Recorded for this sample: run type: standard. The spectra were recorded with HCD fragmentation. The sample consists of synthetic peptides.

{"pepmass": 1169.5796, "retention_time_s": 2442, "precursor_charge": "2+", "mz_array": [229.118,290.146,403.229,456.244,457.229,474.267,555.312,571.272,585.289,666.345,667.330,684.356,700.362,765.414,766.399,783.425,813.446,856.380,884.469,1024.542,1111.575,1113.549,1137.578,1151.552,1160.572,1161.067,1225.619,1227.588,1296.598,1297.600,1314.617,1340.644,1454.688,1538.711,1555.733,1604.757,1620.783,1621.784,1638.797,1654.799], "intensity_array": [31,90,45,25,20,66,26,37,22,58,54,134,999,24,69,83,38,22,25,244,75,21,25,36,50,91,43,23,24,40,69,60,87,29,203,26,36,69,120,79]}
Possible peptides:
- EVVENLVTNDNSPNIPEAIDR - confident
Mods: none; Monoisotopic mass: 2337.1448 Da; Backbone bonds with an ion: 15 of 20; Neutral mass: 2337.145 Da
Peaks accounted for: y6 = 700.362, y9 = 1024.542, y14 = 1555.733, b6 = 684.356, b15 = 1638.797, prec-NH3^2 = 1161.067, y2 = 290.146, y13 = 1454.688, b7 = 783.425, y15 = 1654.799, y10 = 1111.575, b7-NH3 = 766.399, b15-NH3 = 1621.784, b12 = 1314.617, y4 = 474.267, y12 = 1340.644, b6-H2O = 666.345, b6-NH3 = 667.330, prec-H2O^2 = 1160.572, y3 = 403.229, y11 = 1225.619, b12-NH3 = 1297.600, y7 = 813.446, b5 = 571.272, b15-H2O = 1620.783, b2 = 229.118, y14-NH3 = 1538.711, b8 = 884.469, int VENL = 456.244, b12-H2O = 1296.598, b7-H2O = 765.414, b11 = 1227.588, b10 = 1113.549, b4 = 457.229